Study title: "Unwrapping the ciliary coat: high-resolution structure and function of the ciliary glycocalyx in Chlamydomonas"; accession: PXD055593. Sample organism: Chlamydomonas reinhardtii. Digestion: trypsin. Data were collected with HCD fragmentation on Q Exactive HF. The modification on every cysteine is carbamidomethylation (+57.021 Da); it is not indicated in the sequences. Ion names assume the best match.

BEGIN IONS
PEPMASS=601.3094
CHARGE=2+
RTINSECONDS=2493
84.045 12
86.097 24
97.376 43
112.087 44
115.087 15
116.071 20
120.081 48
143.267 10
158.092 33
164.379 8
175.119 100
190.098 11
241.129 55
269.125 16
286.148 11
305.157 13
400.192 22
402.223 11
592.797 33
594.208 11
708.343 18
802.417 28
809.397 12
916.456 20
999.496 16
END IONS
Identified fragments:
mz,ion
84.045,imm(E-H2O)
112.087,imm(R-NH3)
120.081,imm(F)
158.092,y1-NH3
175.119,y1
269.125,b2-NH3
286.148,b2
305.157,y2-NH3
400.192,b3
592.797,precursor-NH3 2+
708.343,b6
802.417,y7
809.397,b7
916.456,y8
Top hit: RENPPNTAFR
Estimated probability: 0.99
Runners-up: none
Modified residues: none | Elemental formula: C51H80N18O16 | Error: +3.6 ppm | Explained intensity: 65% | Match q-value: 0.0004 | Protein: Parkin-co-regulated gene product (PACRG, B1B601) | Residues: 113-122 | Order taken from the database: R1-E2, P4-N6, A8-F9